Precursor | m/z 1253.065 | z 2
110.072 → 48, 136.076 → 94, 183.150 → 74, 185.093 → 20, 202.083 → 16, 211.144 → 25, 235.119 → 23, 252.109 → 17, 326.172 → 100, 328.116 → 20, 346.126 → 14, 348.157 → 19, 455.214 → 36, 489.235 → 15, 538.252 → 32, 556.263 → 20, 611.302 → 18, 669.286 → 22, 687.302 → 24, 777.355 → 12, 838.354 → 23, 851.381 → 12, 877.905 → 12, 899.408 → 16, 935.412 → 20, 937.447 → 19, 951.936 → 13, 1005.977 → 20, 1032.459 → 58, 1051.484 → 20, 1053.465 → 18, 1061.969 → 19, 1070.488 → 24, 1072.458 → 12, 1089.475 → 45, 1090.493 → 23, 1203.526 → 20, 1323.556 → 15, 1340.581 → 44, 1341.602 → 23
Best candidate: TTYPIDETMIHNGPPHNSNFGY
Assignment confidence: 0.90
Modified residues: none
Elemental formula: C111H157N29O36S
Monoisotopic mass: 2504.1067 Da
Bonds covered: 7 of 21
From protein: GDP-L-fucose synthase (GFUS, Q13630)
Taxon: Homo sapiens
Order not shown by the fragments: T1-Y3, P4-I10, H16-Y22
Labelled peaks:
- 838.35: y7
- 935.41: y8 +P
- 1032.46: y9 +P
- 1089.48: y10 +G
- 1203.53: y11 +N
- 1340.58: y12 +H
- 1070.49: y19(2+)
- 1072.46: y10-NH3
- 1323.56: y12-NH3
- 1061.97: y19-NH3(2+)
- 185.09: b2-H2O
- 348.16: b3-H2O
- 777.36: b14-NH3(2+)
- 1051.48: b19-H2O(2+)
- 183.15: int(PI-CO)
- 202.08: int(NS)
- 211.14: int(PI)
- 235.12: int(PH)
- 252.11: int(HN)
- 326.17: int(PID)
- 328.12: int(DET-H2O)
- 346.13: int(DET)
- 455.21: int(PIDE)
- 489.24: int(YPID)
- 556.26: int(PIDET)
- 687.30: int(PIDETM)
- 110.07: H immonium
- 136.08: Y immonium

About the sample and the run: The sample was obtained from Homo sapiens. Spectra were acquired by HCD fragmentation.